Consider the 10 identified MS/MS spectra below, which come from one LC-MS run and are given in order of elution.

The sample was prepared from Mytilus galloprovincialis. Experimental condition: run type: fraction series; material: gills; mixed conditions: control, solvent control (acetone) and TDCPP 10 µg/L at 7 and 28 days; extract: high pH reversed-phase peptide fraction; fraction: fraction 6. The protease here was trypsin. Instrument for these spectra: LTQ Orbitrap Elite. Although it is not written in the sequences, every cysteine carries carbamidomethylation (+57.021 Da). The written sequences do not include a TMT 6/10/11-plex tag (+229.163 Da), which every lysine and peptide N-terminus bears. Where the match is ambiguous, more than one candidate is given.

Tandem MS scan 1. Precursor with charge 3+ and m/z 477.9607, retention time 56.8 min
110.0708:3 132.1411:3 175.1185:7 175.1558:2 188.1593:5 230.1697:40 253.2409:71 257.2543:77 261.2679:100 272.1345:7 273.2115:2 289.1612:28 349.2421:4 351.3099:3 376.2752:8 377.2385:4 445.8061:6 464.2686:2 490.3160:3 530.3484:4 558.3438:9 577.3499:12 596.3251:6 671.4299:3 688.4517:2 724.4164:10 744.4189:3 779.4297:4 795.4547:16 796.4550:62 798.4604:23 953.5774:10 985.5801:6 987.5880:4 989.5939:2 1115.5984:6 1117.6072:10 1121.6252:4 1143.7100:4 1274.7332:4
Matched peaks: y1 +R at 175.1185, y2 +N at 289.1612, b4 at 558.3438, b5 +I at 671.4299, b7 +KD at 1143.7100, y2-NH3 at 272.1345, y4-NH3 at 744.4189, a1 at 273.2115, a4 at 530.3484, cleaved tag at 230.1697
What it could be:
1. ASGIIKDNR (90%)
Modified residues: only the fixed ones; Taxon: Mytilus galloprovincialis; Neutral mass: 1430.860 Da; Order not fixed by the main ion series: A1-I4, K6-D7

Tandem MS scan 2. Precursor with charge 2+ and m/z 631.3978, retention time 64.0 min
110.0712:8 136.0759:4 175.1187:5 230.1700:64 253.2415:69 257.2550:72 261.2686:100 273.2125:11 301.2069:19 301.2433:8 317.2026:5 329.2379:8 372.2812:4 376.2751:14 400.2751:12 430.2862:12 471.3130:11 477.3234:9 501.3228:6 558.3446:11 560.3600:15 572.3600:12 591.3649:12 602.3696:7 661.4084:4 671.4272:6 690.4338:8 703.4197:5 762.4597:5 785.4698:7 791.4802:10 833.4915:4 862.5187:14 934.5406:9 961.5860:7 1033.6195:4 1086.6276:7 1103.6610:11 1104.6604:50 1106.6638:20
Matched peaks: y1 +K at 376.2751, y2 +T at 477.3234, y3 +N at 591.3649, y4 +V at 690.4338, y5 +T at 791.4802, y6 +A at 862.5187, y7 +V at 961.5860, b1 +A at 301.2069, b2 +V at 400.2751, b3 +A at 471.3130, b4 +T at 572.3600, b5 +V at 671.4272, b6 +N at 785.4698, a1 at 273.2125, a2 at 372.2812, cleaved tag at 230.1700
What it could be:
1. AVATVNTK (99%)
Modified residues: only the fixed ones; Neutral mass: 1260.781 Da; Order not fixed by the main ion series: none

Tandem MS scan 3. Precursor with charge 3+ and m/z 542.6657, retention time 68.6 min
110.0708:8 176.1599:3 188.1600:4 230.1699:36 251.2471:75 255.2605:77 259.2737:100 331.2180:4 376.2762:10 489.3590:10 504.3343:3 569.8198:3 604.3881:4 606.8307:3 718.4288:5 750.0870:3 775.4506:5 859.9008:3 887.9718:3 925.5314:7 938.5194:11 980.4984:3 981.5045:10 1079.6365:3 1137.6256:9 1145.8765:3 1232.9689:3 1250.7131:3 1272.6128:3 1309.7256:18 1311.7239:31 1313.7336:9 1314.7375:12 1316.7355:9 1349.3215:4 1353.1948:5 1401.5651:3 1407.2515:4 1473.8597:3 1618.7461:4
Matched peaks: y1 +K at 376.2762, y2 +L at 489.3590, y3 +D at 604.3881, y4 +N at 718.4288, y5 +G at 775.4506, y6 +Y at 938.5194, b1 +T at 331.2180, b6 at 1137.6256, b7 +L at 1250.7131, cleaved tag at 230.1699
What it could be:
1. TKYGNDLK (90%)
Modified residues: only the fixed ones; Taxon: Mytilus galloprovincialis; Neutral mass: 1624.975 Da; Order not fixed by the main ion series: none

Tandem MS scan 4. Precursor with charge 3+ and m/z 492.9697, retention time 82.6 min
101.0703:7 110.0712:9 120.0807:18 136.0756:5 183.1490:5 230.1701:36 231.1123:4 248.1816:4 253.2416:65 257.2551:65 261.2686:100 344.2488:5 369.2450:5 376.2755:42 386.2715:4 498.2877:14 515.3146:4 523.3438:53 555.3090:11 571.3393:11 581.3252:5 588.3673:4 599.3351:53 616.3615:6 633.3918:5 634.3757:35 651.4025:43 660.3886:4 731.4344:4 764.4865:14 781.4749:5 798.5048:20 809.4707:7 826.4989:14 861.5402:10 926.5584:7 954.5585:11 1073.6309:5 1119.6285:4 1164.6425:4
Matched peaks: y1 +K at 376.2755, y2 +F at 523.3438, y3 +Q at 651.4025, y4 +L at 764.4865, y5 +P at 861.5402, b1 +R at 386.2715, b2 +E at 515.3146, b3 +T at 616.3615, b5 +PL at 826.4989, b6 +Q at 954.5585, y3-H2O at 633.3918, y3-NH3 at 634.3757, b2-NH3 at 498.2877, b3-NH3 at 599.3351, b5-NH3 at 809.4707, a3 at 588.3673, a5 at 798.5048, a6 at 926.5584, imm Q at 101.0703, imm F at 120.0807, cleaved tag at 230.1701
What it could be:
1. RETPLQFK (99%)
Modified residues: only the fixed ones; Taxon: Mytilus galloprovincialis; Neutral mass: 1475.887 Da; Order not fixed by the main ion series: none

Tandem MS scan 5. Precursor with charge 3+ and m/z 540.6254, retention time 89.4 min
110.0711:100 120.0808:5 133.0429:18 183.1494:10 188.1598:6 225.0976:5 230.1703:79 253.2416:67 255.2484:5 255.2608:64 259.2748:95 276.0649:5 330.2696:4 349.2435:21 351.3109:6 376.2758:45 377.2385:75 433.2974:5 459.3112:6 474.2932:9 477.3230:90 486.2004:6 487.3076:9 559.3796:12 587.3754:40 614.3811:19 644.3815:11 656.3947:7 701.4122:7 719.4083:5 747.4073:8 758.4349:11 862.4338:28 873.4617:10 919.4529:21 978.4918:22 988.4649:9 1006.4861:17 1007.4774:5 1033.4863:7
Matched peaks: y1 +K at 376.2758, y2 +T at 477.3230, y3 +H at 614.3811, y4 +S at 701.4122, y5 +G at 758.4349, y6 +D at 873.4617, y7 +C at 1033.4863, b1 +F at 377.2385, b2 +P at 474.2932, b3 +L at 587.3754, b4 +C at 747.4073, b5 +D at 862.4338, b6 +G at 919.4529, b7 +S at 1006.4861, y2-H2O at 459.3112, a1 at 349.2435, a3 at 559.3796, a4 at 719.4083, a7 at 978.4918, internal SH at 225.0976, internal CD at 276.0649, internal PLCD at 486.2004, imm H at 110.0711, imm F at 120.0808, imm C(cam) at 133.0429, cleaved tag at 230.1703
What it could be:
1. FPLCDGSHTK (99%)
Modified residues: only the fixed ones; Taxon: Mytilus galloprovincialis; Neutral mass: 1618.854 Da; Order not fixed by the main ion series: none

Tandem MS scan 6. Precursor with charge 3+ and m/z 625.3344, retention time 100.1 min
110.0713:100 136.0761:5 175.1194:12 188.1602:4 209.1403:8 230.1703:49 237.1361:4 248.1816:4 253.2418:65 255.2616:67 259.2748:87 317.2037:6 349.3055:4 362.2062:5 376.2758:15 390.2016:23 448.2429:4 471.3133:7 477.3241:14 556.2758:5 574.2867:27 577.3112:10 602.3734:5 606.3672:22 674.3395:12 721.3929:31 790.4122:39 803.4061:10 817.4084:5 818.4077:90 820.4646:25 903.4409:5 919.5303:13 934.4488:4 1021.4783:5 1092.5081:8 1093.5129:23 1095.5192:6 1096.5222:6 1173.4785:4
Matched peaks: y1 +K at 376.2758, y2 +T at 477.3241, y3 +E at 606.3672, y4 +D at 721.3929, y5 +V at 820.4646, y6 +V at 919.5303, b1 +C at 390.2016, b3 +PS at 574.2867, b5 +PF at 818.4077, b8 2+ +HVV at 577.3112, b3-H2O at 556.2758, a1 at 362.2062, a5 at 790.4122, internal HV-CO at 209.1403, internal HV at 237.1361, imm H at 110.0713, cleaved tag at 230.1703
What it could be:
1. CPSPFHVVDETK (99%)
Modified residues: only the fixed ones; Taxon: Mytilus galloprovincialis; Neutral mass: 1872.981 Da; Order not fixed by the main ion series: P2-S3, P4-F5

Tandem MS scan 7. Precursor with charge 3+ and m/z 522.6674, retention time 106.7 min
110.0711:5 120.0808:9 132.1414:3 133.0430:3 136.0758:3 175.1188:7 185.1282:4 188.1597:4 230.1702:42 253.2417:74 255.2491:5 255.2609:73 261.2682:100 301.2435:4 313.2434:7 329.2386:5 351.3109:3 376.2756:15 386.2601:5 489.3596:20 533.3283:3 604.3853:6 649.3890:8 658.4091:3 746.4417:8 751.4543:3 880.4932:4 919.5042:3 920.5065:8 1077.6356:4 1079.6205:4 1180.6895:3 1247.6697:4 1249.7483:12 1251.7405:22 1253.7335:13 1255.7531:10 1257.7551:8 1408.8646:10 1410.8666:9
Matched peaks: y1 +K at 376.2756, y2 +L at 489.3596, y3 +D at 604.3853, y4 +F at 751.4543, y5 +E at 880.4932, b1 +V at 329.2386, b5 at 1077.6356, a1 at 301.2435, imm F at 120.0808, cleaved tag at 230.1702
What it could be:
1. VKEFDLK (90%)
Modified residues: only the fixed ones; Neutral mass: 1564.980 Da; Order not fixed by the main ion series: none

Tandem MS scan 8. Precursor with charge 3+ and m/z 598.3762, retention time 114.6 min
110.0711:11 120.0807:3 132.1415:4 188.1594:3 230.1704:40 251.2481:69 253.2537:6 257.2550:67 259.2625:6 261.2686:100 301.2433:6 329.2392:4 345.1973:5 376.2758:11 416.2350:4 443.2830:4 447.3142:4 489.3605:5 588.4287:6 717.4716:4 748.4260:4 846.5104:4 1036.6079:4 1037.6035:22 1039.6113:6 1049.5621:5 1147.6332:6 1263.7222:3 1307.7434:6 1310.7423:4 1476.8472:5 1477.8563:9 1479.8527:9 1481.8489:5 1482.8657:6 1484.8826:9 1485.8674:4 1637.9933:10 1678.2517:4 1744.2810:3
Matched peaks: y1 +K at 376.2758, y2 +I at 489.3605, y3 +V at 588.4287, y4 +E at 717.4716, y5 +E at 846.5104, b1 +V at 329.2392, b2 +N at 443.2830, a1 at 301.2433, imm F at 120.0807, cleaved tag at 230.1704
What it could be:
1. VNFKEEVIK (90%)
Modified residues: only the fixed ones; Taxon: Mytilus galloprovincialis; Neutral mass: 1792.107 Da; Order not fixed by the main ion series: F3-K4

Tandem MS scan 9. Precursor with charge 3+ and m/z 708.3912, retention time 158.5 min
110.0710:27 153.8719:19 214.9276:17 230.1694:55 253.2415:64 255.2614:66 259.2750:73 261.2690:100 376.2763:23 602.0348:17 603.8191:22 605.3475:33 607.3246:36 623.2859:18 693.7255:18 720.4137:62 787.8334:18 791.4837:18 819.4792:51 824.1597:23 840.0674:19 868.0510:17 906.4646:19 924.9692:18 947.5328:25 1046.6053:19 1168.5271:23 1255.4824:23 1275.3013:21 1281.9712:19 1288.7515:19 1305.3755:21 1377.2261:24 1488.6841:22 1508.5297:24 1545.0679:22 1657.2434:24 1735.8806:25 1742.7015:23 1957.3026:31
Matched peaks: y1 +K at 376.2763, y3 +DN at 605.3475, b3 +TEF at 607.3246, b4 +L at 720.4137, b5 +V at 819.4792, b6 +Q at 947.5328, a5 at 791.4837, cleaved tag at 230.1694
What it could be:
1. TEFLVQMQGVGVDNK (90%)
Modified residues: only the fixed ones; Taxon: Mytilus galloprovincialis; Neutral mass: 2122.152 Da; Order not fixed by the main ion series: T1-F3, M7-V12, D13-N14

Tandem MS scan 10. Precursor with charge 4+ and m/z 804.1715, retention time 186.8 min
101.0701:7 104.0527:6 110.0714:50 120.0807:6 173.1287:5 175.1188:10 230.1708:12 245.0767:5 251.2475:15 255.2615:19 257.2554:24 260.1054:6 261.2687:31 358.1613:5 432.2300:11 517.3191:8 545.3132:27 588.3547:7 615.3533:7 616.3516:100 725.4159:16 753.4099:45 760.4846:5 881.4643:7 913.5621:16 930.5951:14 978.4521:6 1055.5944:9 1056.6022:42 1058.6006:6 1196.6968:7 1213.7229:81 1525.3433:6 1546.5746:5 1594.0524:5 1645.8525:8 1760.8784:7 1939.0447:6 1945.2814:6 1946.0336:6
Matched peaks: y1 +R at 175.1188, y4 +KVE at 760.4846, y6 +GI at 930.5951, y8 +PW at 1213.7229, y12 at 1645.8525, y13 +D at 1760.8784, b2 +DS at 432.2300, b3 +I at 545.3132, b4 +A at 616.3516, b5 +H at 753.4099, b6 +Q at 881.4643, y6-NH3 at 913.5621, y8-NH3 at 1196.6968, a3 at 517.3191, a4 at 588.3547, a5 at 725.4159, internal DE at 245.0767, internal QM at 260.1054, internal LDE at 358.1613, imm Q at 101.0701, imm M at 104.0527, imm H at 110.0714, cleaved tag at 230.1708
What it could be:
1. DSIAHQMQSILDESTDPWGIKVER (90%)
Modified residues: only the fixed ones; Taxon: Mytilus galloprovincialis; Neutral mass: 3212.657 Da; Order not fixed by the main ion series: D1-S2, M7-L11, E13-D16, P17-W18, G19-I20, K21-E23